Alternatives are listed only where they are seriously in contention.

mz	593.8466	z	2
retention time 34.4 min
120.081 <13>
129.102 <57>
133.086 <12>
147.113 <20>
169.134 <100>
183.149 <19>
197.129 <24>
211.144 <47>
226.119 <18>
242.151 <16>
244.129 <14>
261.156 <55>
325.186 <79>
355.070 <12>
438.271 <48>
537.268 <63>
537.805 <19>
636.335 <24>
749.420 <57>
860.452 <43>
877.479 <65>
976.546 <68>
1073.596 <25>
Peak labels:
m/z 147.113: y1 +K
m/z 261.156: y2 +N
m/z 537.268: y4 +FE
m/z 636.335: y5 +V
m/z 749.420: y6 +L
m/z 877.479: y7 +Q
m/z 976.546: y8 +V
m/z 1073.596: y9 +P
m/z 211.144: b2 +IP
m/z 438.271: b4 +VQ
m/z 129.102: y1-18
m/z 244.129: y2-17
m/z 860.452: y7-17
m/z 183.149: a2
m/z 169.134: int. PV-28
m/z 197.129: int. PV
m/z 242.151: int. QL
m/z 325.186: int. PVQ
m/z 120.081: F immonium
Potential peptides:
1. IPVQLVFENK	0.99
Mods: none; Molecular formula: C56H91N13O15; Calculated monoisotopic mass: 1185.6758 Da; Error: +2.4 ppm; Species: Mus musculus; Observed mass: 1185.679 Da; Order not shown by the fragments: F7-E8

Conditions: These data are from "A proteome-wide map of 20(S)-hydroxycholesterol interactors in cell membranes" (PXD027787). The sample material stems from Mus musculus. Recorded for this sample: strain: NIH3T3; material: cell lysate; extract: biotinylated 20(S)-hydroxycholesterol probe pulldown. Proteolysis: trypsin. The technique used to fragment the peptides was HCD.